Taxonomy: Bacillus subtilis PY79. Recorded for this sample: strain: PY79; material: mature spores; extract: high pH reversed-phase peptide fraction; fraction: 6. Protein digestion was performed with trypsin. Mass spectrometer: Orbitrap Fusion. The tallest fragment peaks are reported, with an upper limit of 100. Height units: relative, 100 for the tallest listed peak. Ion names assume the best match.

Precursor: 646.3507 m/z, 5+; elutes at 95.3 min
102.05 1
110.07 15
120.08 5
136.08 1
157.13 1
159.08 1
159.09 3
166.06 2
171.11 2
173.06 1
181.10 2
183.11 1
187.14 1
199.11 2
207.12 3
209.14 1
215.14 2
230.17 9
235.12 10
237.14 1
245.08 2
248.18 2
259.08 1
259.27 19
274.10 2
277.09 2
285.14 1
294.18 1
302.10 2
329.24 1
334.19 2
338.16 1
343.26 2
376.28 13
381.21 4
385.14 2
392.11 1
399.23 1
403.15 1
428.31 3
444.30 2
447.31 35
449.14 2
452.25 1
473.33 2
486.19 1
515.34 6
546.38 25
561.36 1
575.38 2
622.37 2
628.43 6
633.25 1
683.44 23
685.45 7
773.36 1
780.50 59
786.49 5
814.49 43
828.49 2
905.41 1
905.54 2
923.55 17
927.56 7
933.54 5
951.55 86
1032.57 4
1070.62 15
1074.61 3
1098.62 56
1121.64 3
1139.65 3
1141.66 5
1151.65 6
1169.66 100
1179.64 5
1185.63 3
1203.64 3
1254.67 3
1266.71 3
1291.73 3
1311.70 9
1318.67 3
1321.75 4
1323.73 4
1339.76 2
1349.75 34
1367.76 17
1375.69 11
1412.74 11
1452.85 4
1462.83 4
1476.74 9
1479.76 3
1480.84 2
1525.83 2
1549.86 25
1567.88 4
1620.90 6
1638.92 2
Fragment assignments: 376.28 y1 +K[TMT6plex], 447.31 y2 +A, 546.38 y3 +V, 683.44 y4 +H, 780.50 y5 +P, 927.56 y6 +F, 1074.61 y7 +M[Oxidation], 1203.64 y8 +E, 1318.67 y9 +D, 1375.69 y10 +G, 1476.74 y11 +T, 343.26 b1 +[TMT6plex]-L, 444.30 b2 +T, 515.34 b3 +A, 628.43 b4 +L, 685.45 b5 +G, 814.49 b6 +E, 951.55 b7 +H, 1098.62 b8 +F, 1169.66 b9 +A, 1266.71 b10 +P, 1367.76 b11 +T, 1480.84 b12 +L, 1567.88 b13 +S, 1638.92 b14 +A, 1139.65 y8-CH4SO, 1185.63 y8-H2O, 1254.67 y9-CH4SO, 1311.70 y10-CH4SO, 1412.74 y11-CH4SO, 1525.83 y12-CH4SO, 933.54 b7-H2O, 1151.65 b9-H2O, 1349.75 b11-H2O, 1462.83 b12-H2O, 1549.86 b13-H2O, 1620.90 b14-H2O, 786.49 a6, 923.55 a7, 1070.62 a8, 1141.66 a9, 1339.76 a11, 1452.85 a12, 159.08 int. SA, 171.11 int. LG, 173.06 int. GD, 181.10 int. PT-H2O, 187.14 int. TL-CO, 199.11 int. PT, 207.12 int. PH-CO, 209.14 int. HV-CO, 215.14 int. TL, 235.12 int. PH, 237.14 int. HV, 245.08 int. DE, 259.08 int. EM[Oxidation]-H2O, 274.10 int. TGD, 277.09 int. EM[Oxidation], 285.14 int. HF, 302.10 int. GDE, 334.19 int. PHV, 392.11 int. DEM[Oxidation], 399.23 int. PTLS, 403.15 int. TGDE, 449.14 int. GDEM[Oxidation], 102.05 immonium E, 110.07 immonium H, 120.08 immonium F, 230.17 cleaved tag
ID: [TMT6plex]-LTALGEHFAPTLSALTGDEM[Oxidation]FPHVAK[TMT6plex]
Confidence in the match: confident, 99%
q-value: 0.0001
Protein match: UPF0637 protein YktB (yktB, Q45498)
Position in protein: 34-59